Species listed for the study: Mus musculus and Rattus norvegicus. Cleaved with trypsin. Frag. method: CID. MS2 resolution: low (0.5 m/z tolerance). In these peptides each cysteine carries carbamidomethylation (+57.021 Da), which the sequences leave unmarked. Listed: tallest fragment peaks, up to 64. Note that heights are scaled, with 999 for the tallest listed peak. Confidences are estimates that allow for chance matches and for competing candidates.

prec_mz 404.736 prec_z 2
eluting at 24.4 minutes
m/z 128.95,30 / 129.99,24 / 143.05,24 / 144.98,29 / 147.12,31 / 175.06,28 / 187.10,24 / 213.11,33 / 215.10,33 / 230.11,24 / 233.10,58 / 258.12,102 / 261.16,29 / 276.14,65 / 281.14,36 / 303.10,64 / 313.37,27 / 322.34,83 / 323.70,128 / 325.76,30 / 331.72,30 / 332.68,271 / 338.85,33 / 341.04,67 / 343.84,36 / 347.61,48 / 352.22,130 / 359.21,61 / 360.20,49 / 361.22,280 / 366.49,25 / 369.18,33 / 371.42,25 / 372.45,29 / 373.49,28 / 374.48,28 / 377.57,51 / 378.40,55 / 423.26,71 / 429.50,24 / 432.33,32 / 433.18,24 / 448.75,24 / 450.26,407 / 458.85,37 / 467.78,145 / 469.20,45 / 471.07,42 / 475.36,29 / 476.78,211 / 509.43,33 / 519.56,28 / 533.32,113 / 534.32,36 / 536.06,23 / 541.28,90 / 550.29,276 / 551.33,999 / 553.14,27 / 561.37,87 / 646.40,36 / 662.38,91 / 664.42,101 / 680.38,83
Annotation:
y1 147.12
y3 450.26
y4 551.33
y5 664.42
y5^2 332.68
y6^2 361.22
b2 144.98
b3 258.12
b4 359.21
b6 662.38
y4-18 533.32
y5-18 646.40
y6-18^2 352.22
a3 230.11
Potential peptides:
1. SGLTFRK (99%)
Modifications: none
Formula: C36H61N11O10
Calculated mass: 807.4603 Da
Cleavages seen: 5 of 6
Observed mass: 807.457 Da
Order not shown by the fragments: F5-R6